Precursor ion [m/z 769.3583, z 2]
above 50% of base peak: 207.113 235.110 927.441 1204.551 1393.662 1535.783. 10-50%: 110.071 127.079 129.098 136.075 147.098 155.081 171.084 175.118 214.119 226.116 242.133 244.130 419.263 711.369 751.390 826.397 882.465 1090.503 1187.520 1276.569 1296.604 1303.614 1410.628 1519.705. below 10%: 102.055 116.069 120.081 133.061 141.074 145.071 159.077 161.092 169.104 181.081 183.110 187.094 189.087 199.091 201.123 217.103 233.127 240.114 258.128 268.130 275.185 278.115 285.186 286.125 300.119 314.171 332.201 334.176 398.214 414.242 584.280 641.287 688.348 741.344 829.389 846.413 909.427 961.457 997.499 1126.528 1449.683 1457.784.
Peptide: AYVNYTDYESGKK
How sure: very strong, 99%
Modified residues: none | Formula: C69H100N16O24 | Intensity explained: 38% | Bond coverage: 7 of 12 | Peptide ends: one end was not made by the enzyme
Peaks accounted for: imm E = 102.055 | imm Y = 136.075 | a2 = 207.113 | b2 = 235.110 | b3 = 334.176 | y4 = 419.263 | y6 = 711.369 | y7 = 826.397 | y8-H2O = 909.427 | y8 = 927.441 | y9 = 1090.503 | y10-NH3 = 1187.520 | y10 = 1204.551 | y11 = 1303.614

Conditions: enzyme=trypsin.